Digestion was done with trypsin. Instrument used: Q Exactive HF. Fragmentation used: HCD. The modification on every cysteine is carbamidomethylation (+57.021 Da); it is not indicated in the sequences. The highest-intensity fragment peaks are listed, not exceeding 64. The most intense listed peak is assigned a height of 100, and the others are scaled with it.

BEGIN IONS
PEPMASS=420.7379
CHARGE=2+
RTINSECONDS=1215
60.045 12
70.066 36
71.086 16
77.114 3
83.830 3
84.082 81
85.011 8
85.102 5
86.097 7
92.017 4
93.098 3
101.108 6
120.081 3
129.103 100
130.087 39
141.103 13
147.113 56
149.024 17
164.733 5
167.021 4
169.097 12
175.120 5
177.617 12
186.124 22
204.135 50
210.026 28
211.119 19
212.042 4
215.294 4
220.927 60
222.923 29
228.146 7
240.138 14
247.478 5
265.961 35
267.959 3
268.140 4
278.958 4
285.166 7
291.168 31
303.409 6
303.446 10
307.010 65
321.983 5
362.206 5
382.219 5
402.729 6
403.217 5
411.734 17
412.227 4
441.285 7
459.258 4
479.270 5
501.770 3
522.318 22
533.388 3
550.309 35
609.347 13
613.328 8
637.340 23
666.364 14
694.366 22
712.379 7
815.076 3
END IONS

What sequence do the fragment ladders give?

The uncharged mass of the precursor at m/z 420.7379 (2+) is 839.461 Da.

y-ion series, C-terminus onward, starting at 19.018 (water plus a proton):
y1 147.113: +128.095 = K
y2 204.135: +57.022 = G
y3 291.168: +87.033 = S
y4 362.206: +71.038 = A
y5 459.258: +97.052 = P
y7 613.328: +154.070 = tentatively G + P, order unknown
Gap from the last y ion to MH+: 227.14 = tentatively A + R, or L/I + N, or Q + V, order unknown

b ladder as read from the N-terminus, with a proton (1.007) as the base:
b2 228.146: +227.139 = tentatively A + R, or L/I + N, or Q + V, order unknown
b3 285.166: +57.020 = G
b4 382.219: +97.053 = P
b5 479.270: +97.051 = P
b6 550.309: +71.039 = A
b7 637.340: +87.031 = S
b8 694.366: +57.026 = G
The gap from the last b ion to the whole peptide (MH+, less water) is 128.09, which corresponds to K

Result: (227.139 Da)GPPASGK, incomplete where a mass is shown.

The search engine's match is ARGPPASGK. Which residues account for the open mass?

227.139 = AR (calculated 227.138)
Total: 839.461 Da calculated, 839.461 Da from the precursor.

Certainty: 99%
Marked peaks:
129.103: y1-H2O
84.082: imm(K-NH3)
147.113: y1
204.135: y2
130.087: y1-NH3
70.066: imm(P)
550.309: b6
291.168: y3
637.340: b7
694.366: b8
522.318: a6
186.124: y2-H2O
211.119: b2-NH3
411.734: precursor-H2O++
240.138: b5++
666.364: a8
609.347: a7
60.045: imm(S)
613.328: y7
228.146: b2
285.166: b3
101.108: imm(K)
479.270: b5
362.206: y4
382.219: b4
412.227: precursor-NH3++
268.140: b3-NH3
459.258: y5